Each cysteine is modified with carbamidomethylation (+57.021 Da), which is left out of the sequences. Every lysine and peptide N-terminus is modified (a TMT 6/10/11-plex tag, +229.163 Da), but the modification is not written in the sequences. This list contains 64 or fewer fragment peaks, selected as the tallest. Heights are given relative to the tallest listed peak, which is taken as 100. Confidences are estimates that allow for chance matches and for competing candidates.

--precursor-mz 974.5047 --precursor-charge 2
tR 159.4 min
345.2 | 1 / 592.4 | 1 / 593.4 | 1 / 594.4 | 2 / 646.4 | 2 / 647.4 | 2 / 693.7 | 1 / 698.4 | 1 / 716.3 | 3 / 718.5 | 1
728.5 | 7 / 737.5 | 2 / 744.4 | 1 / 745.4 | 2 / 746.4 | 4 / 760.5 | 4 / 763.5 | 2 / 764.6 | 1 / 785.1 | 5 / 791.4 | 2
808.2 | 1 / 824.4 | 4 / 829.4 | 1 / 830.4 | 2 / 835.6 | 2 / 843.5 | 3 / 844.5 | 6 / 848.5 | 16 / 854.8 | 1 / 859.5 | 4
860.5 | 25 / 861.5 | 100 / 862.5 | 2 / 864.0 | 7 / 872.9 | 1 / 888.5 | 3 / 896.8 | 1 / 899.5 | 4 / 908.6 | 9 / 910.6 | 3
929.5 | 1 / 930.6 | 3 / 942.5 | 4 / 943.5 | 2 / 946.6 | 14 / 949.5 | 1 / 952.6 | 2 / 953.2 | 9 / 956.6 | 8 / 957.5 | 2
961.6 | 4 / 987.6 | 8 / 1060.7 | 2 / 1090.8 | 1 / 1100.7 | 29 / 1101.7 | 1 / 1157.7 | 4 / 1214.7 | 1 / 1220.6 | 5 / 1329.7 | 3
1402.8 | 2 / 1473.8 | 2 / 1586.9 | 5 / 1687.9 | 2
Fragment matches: {"716.3": "y_8-H2O", "728.5": "b_5", "830.4": "y_10-H2O", "848.5": "y_10", "860.5": "a_6", "888.5": "b_6", "961.6": "y_11", "987.6": "b_7", "1060.7": "y_12", "1100.7": "b_8", "1101.7": "b_8 isotope", "1157.7": "b_9", "1214.7": "b_10", "1220.6": "y_13", "1329.7": "b_11", "1473.8": "b_13", "1586.9": "b_14", "1687.9": "b_15"}
Hits: {"GITNLCVIGGDGSLTGAN": "99%"}
Mods: only the fixed ones; Formula: C78[13C]4H139N22[15N]O29S; Theoretical neutral mass: 1946.9934 Da; Precursor error: +0.7 ppm; Share of listed intensity explained: 34%; Bonds covered: 10 of 17; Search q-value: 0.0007; Measured neutral mass: 1946.995 Da; Termini: one end was not made by the enzyme; Order taken from the database: G1-L5, G12-S13, G16-N18

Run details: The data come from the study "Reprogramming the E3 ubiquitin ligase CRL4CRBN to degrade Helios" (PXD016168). Material from Homo sapiens was analysed. The peptides result from digestion with trypsin. Instrument: Orbitrap Fusion Lumos; fragmentation: CID. Expect fragment mass errors of up to 0.5 m/z.